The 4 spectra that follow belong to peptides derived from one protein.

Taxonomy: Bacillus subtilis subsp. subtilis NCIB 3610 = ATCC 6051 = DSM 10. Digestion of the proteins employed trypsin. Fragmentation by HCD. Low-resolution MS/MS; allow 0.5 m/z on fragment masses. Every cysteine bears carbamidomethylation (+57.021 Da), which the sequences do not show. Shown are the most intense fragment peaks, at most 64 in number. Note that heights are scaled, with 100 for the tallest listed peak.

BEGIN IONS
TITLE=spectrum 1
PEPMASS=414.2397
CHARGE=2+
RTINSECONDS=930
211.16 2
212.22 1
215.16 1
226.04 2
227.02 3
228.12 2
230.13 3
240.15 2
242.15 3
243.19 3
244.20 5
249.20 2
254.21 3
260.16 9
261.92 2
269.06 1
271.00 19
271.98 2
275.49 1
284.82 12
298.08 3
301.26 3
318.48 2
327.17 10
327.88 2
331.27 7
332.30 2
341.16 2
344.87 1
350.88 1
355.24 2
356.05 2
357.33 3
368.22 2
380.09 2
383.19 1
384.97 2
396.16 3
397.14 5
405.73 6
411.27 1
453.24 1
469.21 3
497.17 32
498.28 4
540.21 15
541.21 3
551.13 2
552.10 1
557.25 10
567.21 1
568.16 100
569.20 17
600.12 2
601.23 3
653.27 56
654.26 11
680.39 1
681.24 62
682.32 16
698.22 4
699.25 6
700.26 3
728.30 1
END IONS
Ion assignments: b6 = 568.16, b7 = 681.24, b5 = 497.17, b3 = 271.00, b6 13C = 569.20, b7 13C = 682.32, y5-NH3 or a6 = 540.21, b6++ = 284.82, y5 = 557.25, y2 = 260.16, y3 = 331.27, b5 13C = 498.28, a5 = 469.21, y2-H2O = 242.15, b6-NH3 = 551.13, b6-NH3 13C = 552.10
Suggested sequence: GGRPEAIK 99%

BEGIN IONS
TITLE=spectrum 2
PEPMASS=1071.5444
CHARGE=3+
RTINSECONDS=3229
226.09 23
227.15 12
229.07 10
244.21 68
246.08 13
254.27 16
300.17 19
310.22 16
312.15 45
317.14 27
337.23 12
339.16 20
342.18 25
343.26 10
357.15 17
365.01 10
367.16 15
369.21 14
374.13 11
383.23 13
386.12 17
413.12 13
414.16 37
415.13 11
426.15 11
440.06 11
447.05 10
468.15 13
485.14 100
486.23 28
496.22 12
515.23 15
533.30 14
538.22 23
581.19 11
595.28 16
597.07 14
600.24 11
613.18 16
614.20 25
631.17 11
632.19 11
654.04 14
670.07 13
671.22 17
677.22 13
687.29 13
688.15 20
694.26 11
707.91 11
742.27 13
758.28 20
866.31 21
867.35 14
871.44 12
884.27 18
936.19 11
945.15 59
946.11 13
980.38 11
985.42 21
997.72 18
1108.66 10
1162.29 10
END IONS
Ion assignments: y4 = 485.14, y2 = 244.21, y17++ = 945.15, b4-NH3 = 414.16, y4 13C = 486.23, b3 = 317.14, b6-NH3 = 614.20, y2-H2O = 226.09, b9-H2O = 866.31, y9 = 985.42, y7 = 758.28, b7 = 688.15, y3-H2O = 339.16, b9 = 884.27, y3 = 357.15, b7-NH3 = 671.22, b6-H2O or b12++ = 613.18, b9-H2O 13C = 867.35, y6 = 687.29, b4-H2O = 413.12, y8 = 871.44, y5 = 600.24, y13++ = 707.91, b4-NH3 13C = 415.13, b6 = 631.17, b10-NH3 = 980.38, y20++ = 1108.66
Suggested sequence: QGMNAEGPVIIDVPVDYSDNINLASDKLPK 99%

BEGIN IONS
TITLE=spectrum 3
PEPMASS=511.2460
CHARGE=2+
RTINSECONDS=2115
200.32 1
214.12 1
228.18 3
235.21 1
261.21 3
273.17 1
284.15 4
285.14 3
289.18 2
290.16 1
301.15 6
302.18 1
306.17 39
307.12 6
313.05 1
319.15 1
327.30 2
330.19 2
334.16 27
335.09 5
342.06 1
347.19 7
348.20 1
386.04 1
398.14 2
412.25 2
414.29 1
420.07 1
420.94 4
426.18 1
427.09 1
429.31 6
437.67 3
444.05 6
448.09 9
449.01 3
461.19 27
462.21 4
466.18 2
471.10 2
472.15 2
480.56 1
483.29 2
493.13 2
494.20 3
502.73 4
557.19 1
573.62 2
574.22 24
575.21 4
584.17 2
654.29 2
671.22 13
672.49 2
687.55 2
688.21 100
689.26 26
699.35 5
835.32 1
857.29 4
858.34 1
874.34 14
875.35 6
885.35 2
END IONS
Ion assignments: y6 = 688.21, a2 = 306.17, y4 = 461.19, b2 = 334.16, y6 13C = 689.26, y5 = 574.22, y7 = 874.34, y6-NH3 = 671.22, b3 = 448.09, y3 = 347.19, y4-NH3 = 444.05, y7 13C = 875.35, y5 13C = 575.21, y4 13C = 462.21, y7-NH3 = 857.29, b3 13C = 449.01, y7++ = 437.67, y7-NH3 13C = 858.34
Suggested sequence: FWNINGDR 99%

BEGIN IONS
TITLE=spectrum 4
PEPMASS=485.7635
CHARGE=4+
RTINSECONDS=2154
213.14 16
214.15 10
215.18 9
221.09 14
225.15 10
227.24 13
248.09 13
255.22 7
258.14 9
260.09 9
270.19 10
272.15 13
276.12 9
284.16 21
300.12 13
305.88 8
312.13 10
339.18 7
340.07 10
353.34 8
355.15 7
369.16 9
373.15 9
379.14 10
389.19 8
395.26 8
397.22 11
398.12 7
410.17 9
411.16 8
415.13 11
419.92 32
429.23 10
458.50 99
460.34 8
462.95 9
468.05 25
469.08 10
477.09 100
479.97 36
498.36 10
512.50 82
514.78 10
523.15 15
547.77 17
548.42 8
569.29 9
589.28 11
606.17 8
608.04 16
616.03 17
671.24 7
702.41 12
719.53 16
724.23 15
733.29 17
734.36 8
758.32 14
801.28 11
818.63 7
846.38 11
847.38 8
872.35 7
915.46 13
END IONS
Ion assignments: b8++ = 477.09, b9++ = 512.50, b7++ = 419.92, y6 = 733.29, b10++ = 547.77, b4 = 523.15, y2 = 248.09, y7 = 846.38, b2 = 258.14, y5-NH3 = 569.29, y6 13C = 734.36, b5++ = 305.88, b3 = 395.26
Suggested sequence: RTHQSLDNAALFQPITK 99%

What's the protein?
Acetolactate synthase (alsS, Q04789).

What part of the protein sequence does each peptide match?
RTHQSLDNAALFQPITK (120-136), GGRPEAIK (221-228), FWNINGDR (295-302), QGMNAEGPVIIDVPVDYSDNINLASDKLPK (530-559).

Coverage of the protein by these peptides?
63 of the 570 residues, or 11%.